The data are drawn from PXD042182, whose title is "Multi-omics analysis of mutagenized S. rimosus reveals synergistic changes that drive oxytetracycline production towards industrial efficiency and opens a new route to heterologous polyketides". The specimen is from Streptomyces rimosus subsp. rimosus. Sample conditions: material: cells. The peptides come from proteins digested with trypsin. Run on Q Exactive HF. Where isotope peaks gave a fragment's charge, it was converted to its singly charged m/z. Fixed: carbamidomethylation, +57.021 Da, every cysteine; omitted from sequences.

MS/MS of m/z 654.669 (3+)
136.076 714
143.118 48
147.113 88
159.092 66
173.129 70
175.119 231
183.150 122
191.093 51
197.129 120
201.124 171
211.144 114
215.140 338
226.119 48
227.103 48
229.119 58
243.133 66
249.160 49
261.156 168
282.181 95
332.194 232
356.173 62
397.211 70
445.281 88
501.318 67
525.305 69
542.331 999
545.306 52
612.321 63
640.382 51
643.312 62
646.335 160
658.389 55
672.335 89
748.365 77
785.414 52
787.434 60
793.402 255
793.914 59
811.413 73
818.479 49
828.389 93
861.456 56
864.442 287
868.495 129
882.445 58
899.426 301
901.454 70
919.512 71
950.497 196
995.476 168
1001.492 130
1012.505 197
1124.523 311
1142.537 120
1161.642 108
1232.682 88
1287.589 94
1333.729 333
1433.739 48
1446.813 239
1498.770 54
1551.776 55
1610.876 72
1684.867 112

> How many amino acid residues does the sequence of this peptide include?
The peptide has 16 residues.

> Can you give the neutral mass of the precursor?
Using (m/z − 1.00728) × 3, the mass is 1960.985 Da.

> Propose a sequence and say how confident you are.
RDELEANALYELLEQR
Match probability: 0.99
Alternatives: none

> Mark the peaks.
136.076 Y immonium
175.119 y1
545.306 y4
640.382 y5-H2O
643.312 b5
658.389 y5
787.434 y6
828.389 b7
899.426 b8
950.497 y7
995.476 b9-NH3
1012.505 b9
1287.589 b11-NH3

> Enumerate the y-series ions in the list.
y1, y4, y5, y6 and y7.

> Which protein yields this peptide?
glycogen phosphorylase (malP, A0ABY3YXX4), residues 674 to 689.